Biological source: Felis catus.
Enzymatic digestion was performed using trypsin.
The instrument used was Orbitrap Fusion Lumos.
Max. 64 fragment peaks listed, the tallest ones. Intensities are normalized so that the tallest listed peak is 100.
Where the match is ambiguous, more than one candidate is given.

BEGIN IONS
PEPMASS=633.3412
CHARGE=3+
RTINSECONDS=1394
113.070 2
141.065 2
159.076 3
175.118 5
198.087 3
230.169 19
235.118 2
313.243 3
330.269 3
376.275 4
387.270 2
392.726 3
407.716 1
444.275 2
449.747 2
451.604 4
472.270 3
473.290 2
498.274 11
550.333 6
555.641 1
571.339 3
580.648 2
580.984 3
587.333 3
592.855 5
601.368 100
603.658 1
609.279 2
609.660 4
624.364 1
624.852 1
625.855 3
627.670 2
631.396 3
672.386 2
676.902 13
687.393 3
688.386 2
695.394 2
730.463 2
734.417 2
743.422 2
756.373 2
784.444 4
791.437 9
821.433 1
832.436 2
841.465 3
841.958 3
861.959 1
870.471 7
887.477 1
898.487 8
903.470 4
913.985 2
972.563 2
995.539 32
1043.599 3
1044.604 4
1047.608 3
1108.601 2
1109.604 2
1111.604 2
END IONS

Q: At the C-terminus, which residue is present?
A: Arginine (R).

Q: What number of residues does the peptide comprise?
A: Peptide length = 16 residues.

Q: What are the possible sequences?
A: ASGTNDK[TMT6plex]PGGPHYVLR
P(correct): 99%

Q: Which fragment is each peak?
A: 175.118 y1+, 387.270 y3+, 550.333 y4+, 687.393 y5+, 784.444 y6+, 392.726 y6++, 841.465 y7+, 898.487 y8+, 449.747 y8++, 995.539 y9+, 498.274 y9++, 676.902 y10++, 734.417 y11++, 791.437 y12++, 841.958 y13++, 870.471 y14++, 580.648 y14+++, 913.985 y15++, 609.660 y15+++, 159.076 b2+, 903.470 b7+, 756.373 b13++, 861.959 y14-NH3++, 141.065 b2-H2O+, 198.087 b3-H2O+, 627.670 p-NH3+++, 587.333 internal-NDK[TMT6plex], 609.279 internal-PGGPHY, 230.169 whole tag, 580.984 y14+++ isotope